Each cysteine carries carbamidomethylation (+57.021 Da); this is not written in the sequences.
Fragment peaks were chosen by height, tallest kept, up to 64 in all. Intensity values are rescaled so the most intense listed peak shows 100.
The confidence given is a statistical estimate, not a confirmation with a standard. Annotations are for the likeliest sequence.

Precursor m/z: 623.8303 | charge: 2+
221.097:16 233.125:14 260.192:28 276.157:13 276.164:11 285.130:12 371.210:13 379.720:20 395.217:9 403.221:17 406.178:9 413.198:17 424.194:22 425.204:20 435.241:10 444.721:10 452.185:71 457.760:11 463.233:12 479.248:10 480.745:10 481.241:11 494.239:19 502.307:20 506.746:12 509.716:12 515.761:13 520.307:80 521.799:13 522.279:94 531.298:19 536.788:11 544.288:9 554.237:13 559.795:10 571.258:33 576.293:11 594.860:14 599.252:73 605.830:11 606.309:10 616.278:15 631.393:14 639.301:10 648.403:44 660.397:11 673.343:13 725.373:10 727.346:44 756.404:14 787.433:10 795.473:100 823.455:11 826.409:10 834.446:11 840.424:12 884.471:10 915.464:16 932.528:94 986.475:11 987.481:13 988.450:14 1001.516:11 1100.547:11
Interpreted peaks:
* 260.192 = y2
* 520.307 = y4
* 648.403 = y5
* 795.473 = y6
* 932.528 = y7
* 452.185 = b4
* 599.252 = b5
* 727.346 = b6
* 494.239 = b8^2
* 1100.547 = b9
* 522.279 = y8-17^2
* 571.258 = a5
* 285.130 = internal HF
Top candidate: ADQHFKPYLK
Match probability: 0.99
Modified residues: none | Elemental formula: C59H87N15O15 | Matched intensity: 52% | Backbone bonds with an ion: 6 of 9 | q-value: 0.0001 | Neutral mass: 1245.646 Da | Residues the ladder does not order: A1-Q3, P7-Y8

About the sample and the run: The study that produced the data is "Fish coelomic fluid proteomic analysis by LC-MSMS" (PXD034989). Proteins were subjected to digestion with trypsin. For these measurements the instrument was timsTOF Pro.